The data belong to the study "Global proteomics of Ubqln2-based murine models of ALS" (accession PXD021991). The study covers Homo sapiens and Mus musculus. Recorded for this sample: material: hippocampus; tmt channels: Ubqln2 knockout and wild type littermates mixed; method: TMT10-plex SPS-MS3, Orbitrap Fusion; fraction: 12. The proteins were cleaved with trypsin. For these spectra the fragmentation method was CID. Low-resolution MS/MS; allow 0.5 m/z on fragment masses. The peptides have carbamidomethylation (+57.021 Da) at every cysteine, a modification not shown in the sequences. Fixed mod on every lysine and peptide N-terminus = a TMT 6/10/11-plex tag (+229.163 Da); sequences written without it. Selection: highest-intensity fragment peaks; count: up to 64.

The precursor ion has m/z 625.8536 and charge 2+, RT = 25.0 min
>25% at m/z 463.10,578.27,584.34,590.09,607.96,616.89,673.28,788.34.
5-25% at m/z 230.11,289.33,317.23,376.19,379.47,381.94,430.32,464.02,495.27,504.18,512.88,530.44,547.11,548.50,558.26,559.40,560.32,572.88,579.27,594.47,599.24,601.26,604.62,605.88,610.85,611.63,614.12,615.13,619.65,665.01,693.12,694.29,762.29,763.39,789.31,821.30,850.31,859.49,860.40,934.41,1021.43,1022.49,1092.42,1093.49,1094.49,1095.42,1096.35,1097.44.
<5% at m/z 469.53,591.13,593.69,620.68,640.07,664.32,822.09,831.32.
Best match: SLQDDSK
Estimated confidence: firm
Modified residues: only the fixed ones
Calculated monoisotopic mass: 1249.6920 Da
Intensity explained: 41%
Backbone bonds with an ion: 6 of 6
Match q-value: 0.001
Neutral mass: 1249.693 Da
Order not fixed by the main ion series: none
Peak assignments:
y1: 376.19
y2: 463.10
y3: 578.27
y5: 821.30
y6: 934.41
b1: 317.23
b2: 430.32
b3: 558.26
b4: 673.28
b5: 788.34
p-H2O++: 616.89
y2 iso1: 464.02
y3 iso1: 579.27
b5 iso1: 789.31